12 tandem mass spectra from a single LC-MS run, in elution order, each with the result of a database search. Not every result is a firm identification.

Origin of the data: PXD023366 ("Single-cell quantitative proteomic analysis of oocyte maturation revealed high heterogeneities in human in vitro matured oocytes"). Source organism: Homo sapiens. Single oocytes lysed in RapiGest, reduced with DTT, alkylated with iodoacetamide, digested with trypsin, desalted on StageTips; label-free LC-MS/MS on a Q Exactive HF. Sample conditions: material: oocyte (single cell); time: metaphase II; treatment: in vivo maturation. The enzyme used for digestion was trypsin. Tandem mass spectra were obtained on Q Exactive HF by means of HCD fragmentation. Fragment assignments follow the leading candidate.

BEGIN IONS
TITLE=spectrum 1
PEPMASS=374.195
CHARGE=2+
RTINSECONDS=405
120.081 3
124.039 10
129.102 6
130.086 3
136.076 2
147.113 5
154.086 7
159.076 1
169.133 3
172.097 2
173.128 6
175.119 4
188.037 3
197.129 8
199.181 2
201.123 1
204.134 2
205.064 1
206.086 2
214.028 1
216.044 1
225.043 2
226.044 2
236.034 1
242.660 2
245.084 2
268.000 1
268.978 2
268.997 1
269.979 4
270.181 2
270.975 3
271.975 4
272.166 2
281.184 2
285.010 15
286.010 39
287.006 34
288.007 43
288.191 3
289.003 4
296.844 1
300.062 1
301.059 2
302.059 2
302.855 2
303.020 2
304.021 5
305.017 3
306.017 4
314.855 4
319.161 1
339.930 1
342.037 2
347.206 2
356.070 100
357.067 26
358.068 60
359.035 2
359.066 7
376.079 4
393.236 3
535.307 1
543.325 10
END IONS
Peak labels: none
Peptide matches: no reliable match

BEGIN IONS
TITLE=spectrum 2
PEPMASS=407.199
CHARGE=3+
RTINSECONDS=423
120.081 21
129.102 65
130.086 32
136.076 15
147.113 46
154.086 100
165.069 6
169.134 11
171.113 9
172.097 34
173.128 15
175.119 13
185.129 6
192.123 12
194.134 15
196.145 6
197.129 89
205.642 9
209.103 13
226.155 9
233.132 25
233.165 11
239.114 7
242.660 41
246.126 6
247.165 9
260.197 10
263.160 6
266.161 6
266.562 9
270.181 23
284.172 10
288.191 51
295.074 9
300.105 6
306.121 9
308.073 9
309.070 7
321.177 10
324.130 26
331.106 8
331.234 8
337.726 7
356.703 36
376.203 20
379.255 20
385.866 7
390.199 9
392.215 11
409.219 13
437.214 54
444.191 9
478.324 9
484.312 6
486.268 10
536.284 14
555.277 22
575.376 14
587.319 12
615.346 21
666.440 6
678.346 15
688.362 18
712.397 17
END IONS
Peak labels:
  147.113 y1
  390.199 y3
  615.346 y5
  712.397 y6
  356.703 y6²⁺
  308.073 b2
  129.102 y1-H2O
  130.086 y1-NH3
  331.106 b3-CH4SO
  444.191 b4-CH4SO
  385.866 p-CH4SO³⁺
Peptide matches:
1. M(+15.99)C(+57.02)SIPPKNEK (prob. 0.90)
Modified residues: oxidation on M1 and carbamidomethylation on C2

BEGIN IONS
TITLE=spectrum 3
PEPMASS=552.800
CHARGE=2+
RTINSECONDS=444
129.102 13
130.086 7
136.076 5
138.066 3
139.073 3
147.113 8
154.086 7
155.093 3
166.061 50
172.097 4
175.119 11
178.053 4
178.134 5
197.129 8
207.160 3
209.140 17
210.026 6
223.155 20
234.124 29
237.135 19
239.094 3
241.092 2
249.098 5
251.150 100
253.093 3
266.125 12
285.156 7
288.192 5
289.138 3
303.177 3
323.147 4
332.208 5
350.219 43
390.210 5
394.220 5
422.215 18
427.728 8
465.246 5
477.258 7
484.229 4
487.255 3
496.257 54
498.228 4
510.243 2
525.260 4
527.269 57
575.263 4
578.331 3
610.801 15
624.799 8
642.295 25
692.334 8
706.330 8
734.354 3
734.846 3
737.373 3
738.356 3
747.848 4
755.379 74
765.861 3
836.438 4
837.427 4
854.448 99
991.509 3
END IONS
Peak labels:
  175.119 y1
  303.177 y3
  390.210 y4
  527.269 y5
  642.295 y6
  755.379 y7
  854.448 y8
  427.728 y8²⁺
  991.509 y9
  496.257 y9²⁺
  251.150 b2
  350.219 b3
  578.331 b5
  510.243 y5-NH3
  737.373 y7-H2O
  738.356 y7-NH3
  836.438 y8-H2O
  837.427 y8-NH3
  487.255 y9-H2O²⁺
  332.208 b3-H2O
  223.155 a2
  209.140 internal-HV-CO
  237.135 internal-HV
  253.093 internal-DH
  465.246 internal-HVID
Peptide matches:
1. IHVIDHSGAR (prob. 0.99)
Modified residues: none

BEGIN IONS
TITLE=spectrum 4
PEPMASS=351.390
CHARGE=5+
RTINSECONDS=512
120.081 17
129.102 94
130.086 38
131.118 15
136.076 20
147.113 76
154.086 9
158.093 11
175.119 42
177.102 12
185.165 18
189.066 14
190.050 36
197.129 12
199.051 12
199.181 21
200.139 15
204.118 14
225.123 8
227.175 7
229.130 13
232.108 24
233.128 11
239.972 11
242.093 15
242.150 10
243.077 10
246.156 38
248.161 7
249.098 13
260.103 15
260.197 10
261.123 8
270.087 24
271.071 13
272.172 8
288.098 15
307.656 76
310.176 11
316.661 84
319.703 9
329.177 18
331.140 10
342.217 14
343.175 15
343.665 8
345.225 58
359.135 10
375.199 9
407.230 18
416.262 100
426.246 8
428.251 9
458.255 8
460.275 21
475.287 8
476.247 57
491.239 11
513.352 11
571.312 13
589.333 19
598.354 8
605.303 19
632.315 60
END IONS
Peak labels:
  147.113 y1
  310.176 y2
  407.230 y3
  204.118 y3²⁺
  129.102 y1-H2O
  130.086 y1-NH3
  460.275 b4-H2O
  185.165 a2
  136.076 immonium Y
Peptide matches:
1. VIQHQSMHSGLKPYK (prob. 0.60)

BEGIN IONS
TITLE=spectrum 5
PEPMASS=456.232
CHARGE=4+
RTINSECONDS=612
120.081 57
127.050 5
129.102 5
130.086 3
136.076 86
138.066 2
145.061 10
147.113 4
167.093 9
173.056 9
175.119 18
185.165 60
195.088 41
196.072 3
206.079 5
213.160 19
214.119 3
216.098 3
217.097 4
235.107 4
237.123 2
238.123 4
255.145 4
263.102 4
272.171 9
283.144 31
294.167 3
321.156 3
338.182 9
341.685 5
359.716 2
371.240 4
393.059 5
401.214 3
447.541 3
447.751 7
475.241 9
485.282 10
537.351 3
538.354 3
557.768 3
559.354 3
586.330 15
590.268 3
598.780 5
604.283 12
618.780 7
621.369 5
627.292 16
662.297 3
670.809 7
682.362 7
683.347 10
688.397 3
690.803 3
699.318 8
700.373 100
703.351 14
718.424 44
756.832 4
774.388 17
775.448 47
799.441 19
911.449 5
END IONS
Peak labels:
  175.119 y1
  559.354 y5
  688.397 y6
  557.768 y9²⁺
  294.167 b2
Peptide matches:
1. RHTEAIC(+57.02)EHEALLSR (prob. 0.90)
Modified residues: carbamidomethylation on C7
Likely interfering peptide: YFDGSGGNNHAVEHYR (4+, m/z 456.45): y2 338.182, y3 475.241, y4 604.283, y5 703.351, y6 774.388, y7 911.449

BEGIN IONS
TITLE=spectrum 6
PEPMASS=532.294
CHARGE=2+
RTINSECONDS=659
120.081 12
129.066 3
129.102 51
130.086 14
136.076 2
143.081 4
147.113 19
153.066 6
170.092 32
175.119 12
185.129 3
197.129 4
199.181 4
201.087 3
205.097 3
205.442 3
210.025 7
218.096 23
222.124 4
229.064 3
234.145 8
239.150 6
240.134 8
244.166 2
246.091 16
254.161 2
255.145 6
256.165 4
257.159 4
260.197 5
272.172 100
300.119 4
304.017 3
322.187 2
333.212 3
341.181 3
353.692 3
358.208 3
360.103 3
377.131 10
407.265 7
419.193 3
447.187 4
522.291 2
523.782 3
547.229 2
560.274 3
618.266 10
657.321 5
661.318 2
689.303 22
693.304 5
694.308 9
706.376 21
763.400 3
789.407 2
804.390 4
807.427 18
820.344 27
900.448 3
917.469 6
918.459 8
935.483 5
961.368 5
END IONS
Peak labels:
  147.113 y1
  260.197 y2
  407.265 y3
  522.291 y4
  706.376 y6
  353.692 y6²⁺
  807.427 y7
  935.483 y8
  257.159 b2
  358.208 b3
  657.321 b6
  804.390 b7
  917.469 b8
  129.102 y1-H2O
  130.086 y1-NH3
  789.407 y7-H2O
  918.459 y8-NH3
  239.150 b2-H2O
  240.134 b2-NH3
  341.181 b3-NH3
  900.448 b8-NH3
  523.782 p-NH3²⁺
  300.119 internal-PSD
  447.187 internal-PSDF
  560.274 internal-PSDFL
  120.081 immonium F
Peptide matches:
1. KQTPSDFLK (prob. 0.99)
Modified residues: none

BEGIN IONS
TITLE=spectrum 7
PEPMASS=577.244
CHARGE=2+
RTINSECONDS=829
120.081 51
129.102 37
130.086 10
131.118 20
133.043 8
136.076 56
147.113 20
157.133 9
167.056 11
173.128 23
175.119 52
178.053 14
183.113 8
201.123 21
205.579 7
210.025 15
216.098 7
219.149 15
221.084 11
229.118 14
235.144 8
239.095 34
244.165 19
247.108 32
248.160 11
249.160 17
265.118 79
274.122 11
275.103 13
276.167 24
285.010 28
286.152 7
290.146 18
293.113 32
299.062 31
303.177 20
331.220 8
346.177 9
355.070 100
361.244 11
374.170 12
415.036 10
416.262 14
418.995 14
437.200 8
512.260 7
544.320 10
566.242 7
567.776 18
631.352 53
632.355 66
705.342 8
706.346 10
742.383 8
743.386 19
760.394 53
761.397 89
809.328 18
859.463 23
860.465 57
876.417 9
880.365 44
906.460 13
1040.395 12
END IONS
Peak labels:
  175.119 y1
  437.200 y3
  566.242 y4
  809.328 y6
  880.365 y7
  1040.395 y8
  274.122 b2
  133.043 immonium C(cam)
Peptide matches:
1. LC(+57.02)ANEEMMR (prob. 0.90)
Modified residues: carbamidomethylation on C2

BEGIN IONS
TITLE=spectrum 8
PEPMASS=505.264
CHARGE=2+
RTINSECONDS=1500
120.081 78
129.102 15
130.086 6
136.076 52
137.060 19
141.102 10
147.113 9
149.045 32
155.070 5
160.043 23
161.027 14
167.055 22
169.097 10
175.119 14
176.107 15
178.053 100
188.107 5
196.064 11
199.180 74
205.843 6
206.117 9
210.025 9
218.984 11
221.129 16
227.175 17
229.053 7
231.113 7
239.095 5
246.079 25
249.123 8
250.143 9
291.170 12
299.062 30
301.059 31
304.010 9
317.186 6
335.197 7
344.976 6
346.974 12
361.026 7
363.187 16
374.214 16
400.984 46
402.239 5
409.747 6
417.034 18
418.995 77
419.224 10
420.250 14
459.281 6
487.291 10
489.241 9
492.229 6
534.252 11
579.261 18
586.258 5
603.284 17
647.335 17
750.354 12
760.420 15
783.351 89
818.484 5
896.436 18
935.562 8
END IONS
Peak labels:
  147.113 y1
  363.187 y3
  492.229 y4
  579.261 y5
  783.351 y7
  896.436 y8
  227.175 b2
  647.335 b6
  129.102 y1-H2O
  130.086 y1-NH3
  199.180 a2
  120.081 immonium F
Peptide matches:
1. LLGFSESEK (prob. 0.99)
Modified residues: none

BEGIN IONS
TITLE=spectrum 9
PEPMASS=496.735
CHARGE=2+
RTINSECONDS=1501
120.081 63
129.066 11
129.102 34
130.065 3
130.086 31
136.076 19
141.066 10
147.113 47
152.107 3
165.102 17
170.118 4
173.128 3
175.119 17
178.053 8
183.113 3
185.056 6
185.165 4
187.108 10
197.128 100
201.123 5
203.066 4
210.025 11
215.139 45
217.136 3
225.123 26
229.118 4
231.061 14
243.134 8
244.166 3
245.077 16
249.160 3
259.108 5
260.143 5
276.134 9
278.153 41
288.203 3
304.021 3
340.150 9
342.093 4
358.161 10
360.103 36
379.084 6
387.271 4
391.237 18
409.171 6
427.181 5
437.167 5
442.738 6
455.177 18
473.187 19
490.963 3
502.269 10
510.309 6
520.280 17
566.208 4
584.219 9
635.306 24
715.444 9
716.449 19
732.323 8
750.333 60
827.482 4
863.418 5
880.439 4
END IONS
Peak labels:
  147.113 y1
  278.153 y2
  391.237 y3
  520.280 y4
  635.306 y5
  750.333 y6
  863.418 y7
  243.134 b2
  358.161 b3
  473.187 b4
  129.102 y1-H2O
  130.086 y1-NH3
  260.143 y2-H2O
  502.269 y4-H2O
  732.323 y6-H2O
  225.123 b2-H2O
  340.150 b3-H2O
  455.177 b4-H2O
  584.219 b5-H2O
  215.139 a2
  201.123 internal-LD-CO
  203.066 internal-DD-CO
  229.118 internal-LD
  231.061 internal-DD
  245.077 internal-DE
  342.093 internal-DDE-H2O
  360.103 internal-DDE
Peptide matches:
1. ELDDELMK (prob. 0.99)
Modified residues: none

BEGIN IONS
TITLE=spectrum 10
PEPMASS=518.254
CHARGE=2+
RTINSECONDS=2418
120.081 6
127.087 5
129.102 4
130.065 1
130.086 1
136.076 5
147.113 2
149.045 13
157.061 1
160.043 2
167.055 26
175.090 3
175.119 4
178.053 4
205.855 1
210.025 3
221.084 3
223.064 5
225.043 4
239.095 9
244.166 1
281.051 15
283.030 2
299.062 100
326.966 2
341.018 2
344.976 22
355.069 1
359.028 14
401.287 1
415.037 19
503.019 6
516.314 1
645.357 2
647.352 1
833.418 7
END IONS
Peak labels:
  175.119 y1
  401.287 y3
  516.314 y4
  645.357 y5
  833.418 y7
  175.090 a2
Peptide matches:
1. AMGMEDILR (prob. 0.90)
Modified residues: none

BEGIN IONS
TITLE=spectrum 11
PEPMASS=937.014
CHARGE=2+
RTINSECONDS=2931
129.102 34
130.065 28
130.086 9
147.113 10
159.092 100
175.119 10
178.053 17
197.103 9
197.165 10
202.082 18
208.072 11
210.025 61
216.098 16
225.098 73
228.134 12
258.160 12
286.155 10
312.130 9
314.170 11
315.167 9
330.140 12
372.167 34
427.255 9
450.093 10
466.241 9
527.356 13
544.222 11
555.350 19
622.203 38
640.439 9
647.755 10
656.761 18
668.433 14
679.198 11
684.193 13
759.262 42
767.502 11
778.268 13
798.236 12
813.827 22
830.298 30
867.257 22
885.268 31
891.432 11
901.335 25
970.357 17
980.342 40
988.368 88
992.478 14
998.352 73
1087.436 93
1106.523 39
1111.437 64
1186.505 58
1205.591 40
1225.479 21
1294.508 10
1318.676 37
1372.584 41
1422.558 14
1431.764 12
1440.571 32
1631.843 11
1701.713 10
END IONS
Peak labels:
  175.119 y1
  891.432 y7
  992.478 y8
  1106.523 y9
  1205.591 y10
  1318.676 y11
  1431.764 y12
  1631.843 y14
  555.350 b5
  668.433 b6
  767.502 b7
  527.356 a5
  640.439 a6
  159.092 immonium W
Peptide matches:
1. KLAEILVNTSSENWIR (prob. 0.99)
Modified residues: none

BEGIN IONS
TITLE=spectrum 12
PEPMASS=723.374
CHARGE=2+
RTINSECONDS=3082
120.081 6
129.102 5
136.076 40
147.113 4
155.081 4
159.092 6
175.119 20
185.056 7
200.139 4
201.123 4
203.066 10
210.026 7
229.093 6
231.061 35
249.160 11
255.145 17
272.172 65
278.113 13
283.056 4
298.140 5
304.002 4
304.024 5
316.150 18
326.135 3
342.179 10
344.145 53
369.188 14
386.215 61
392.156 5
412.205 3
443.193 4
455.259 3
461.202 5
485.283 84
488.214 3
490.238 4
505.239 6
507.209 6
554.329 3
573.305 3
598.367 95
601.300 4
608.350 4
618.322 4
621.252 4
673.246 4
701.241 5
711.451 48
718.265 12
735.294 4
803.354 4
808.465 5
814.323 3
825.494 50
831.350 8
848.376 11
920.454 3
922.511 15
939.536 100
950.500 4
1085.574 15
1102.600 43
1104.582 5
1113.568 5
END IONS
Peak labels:
  175.119 y1
  272.172 y2
  386.215 y3
  485.283 y4
  598.367 y5
  711.451 y6
  825.494 y7
  939.536 y8
  1102.600 y9
  608.350 y10²⁺
  231.061 b2
  344.145 b3
  507.209 b4
  621.252 b5
  735.294 b6
  848.376 b7
  255.145 y2-NH3
  369.188 y3-NH3
  808.465 y7-NH3
  922.511 y8-NH3
  1085.574 y9-NH3
  326.135 b3-H2O
  718.265 b6-NH3
  831.350 b7-NH3
  203.066 a2
  316.150 a3
  229.093 internal-NN
  278.113 internal-YN
  342.179 internal-NNL
  392.156 internal-YNN
  455.259 internal-NNLI
  505.239 internal-LYNN
  136.076 immonium Y
Peptide matches:
1. DDLYNNLIVNPR (prob. 0.99)
Modified residues: none